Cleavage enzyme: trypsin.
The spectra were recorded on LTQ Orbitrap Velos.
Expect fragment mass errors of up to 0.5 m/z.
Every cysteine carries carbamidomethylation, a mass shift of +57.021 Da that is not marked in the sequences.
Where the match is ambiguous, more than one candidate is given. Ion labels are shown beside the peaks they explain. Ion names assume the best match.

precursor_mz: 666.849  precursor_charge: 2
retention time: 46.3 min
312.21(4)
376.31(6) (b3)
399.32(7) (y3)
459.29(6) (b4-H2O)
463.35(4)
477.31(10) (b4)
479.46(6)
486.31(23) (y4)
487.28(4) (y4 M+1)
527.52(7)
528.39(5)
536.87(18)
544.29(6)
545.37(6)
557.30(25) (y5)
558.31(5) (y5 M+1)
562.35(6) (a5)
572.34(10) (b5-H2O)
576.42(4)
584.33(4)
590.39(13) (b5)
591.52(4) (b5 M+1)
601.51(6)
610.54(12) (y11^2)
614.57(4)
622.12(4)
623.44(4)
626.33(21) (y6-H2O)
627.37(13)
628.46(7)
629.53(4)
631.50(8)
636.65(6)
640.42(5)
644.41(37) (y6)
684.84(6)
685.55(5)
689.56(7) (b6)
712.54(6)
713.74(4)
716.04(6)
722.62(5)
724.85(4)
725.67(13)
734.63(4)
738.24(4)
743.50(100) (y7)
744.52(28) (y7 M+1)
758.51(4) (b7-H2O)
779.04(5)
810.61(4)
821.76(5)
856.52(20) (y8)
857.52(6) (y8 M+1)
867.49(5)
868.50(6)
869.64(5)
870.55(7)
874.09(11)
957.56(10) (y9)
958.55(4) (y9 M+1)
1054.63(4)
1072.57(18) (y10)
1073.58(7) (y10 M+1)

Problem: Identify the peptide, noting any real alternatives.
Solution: LFDTLVSASHSR
Estimated probability: 99%

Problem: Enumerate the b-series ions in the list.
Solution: b3, b4, b5 and b6.

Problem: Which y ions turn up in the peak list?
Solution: y3, y4, y5, y6, y7, y8, y9, y10 and y11.

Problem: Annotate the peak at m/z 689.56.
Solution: Ion: b6. m/z: 689.56. Corresponds to the first 6 residues (LFDTLV), charge 1+.

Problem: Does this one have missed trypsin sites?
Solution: None were missed.